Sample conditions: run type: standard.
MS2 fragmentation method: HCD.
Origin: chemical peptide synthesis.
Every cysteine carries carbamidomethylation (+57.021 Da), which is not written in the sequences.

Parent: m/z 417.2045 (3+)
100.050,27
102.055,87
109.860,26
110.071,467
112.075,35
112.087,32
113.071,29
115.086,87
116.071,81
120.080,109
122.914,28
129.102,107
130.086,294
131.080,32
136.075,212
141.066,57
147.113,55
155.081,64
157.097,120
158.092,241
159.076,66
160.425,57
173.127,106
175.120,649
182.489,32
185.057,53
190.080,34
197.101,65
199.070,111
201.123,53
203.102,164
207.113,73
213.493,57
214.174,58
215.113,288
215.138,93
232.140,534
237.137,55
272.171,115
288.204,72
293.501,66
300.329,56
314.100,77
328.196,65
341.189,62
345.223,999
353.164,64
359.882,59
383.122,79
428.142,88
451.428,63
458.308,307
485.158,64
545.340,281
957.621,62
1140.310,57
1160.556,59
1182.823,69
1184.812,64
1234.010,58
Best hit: TTGNTDDSLIGR
ID confidence: high
Could also be: none close
Mods: none | Chemical formula: C49H84N16O22 | Calculated mass: 1248.5946 Da | Mass error: -2.3 ppm | Bond coverage: 6 of 11
Identified fragments:
100.050,27 "?"
102.055,87 "?"
109.860,26 "?"
110.071,467 "?"
112.075,35 "?"
112.087,32 "Imm-R-NH3"
113.071,29 "?"
115.086,87 "?"
116.071,81 "?"
120.080,109 "?"
122.914,28 "?"
129.102,107 "?"
130.086,294 "?"
131.080,32 "TG-CO internal"
136.075,212 "?"
141.066,57 "TG-H2O internal"
147.113,55 "?"
155.081,64 "?"
157.097,120 "?"
158.092,241 "y1-NH3"
159.076,66 "TG internal"
160.425,57 "?"
173.127,106 "SL-CO internal"
175.120,649 "y1"
182.489,32 "?"
185.057,53 "?"
190.080,34 "?"
197.101,65 "?"
199.070,111 "?"
201.123,53 "SL internal"
203.102,164 "b2"
207.113,73 "?"
213.493,57 "?"
214.174,58 "?"
215.113,288 "y2-NH3"
215.138,93 "?"
232.140,534 "y2"
237.137,55 "?"
272.171,115 "?"
288.204,72 "?"
293.501,66 "?"
300.329,56 "?"
314.100,77 "?"
328.196,65 "y3-NH3"
341.189,62 "?"
345.223,999 "y3"
353.164,64 "?"
359.882,59 "?"
383.122,79 "?"
428.142,88 "?"
451.428,63 "?"
458.308,307 "y4"
485.158,64 "?"
545.340,281 "y5"
957.621,62 "?"
1140.310,57 "?"
1160.556,59 "?"
1182.823,69 "?"
1184.812,64 "?"
1234.010,58 "?"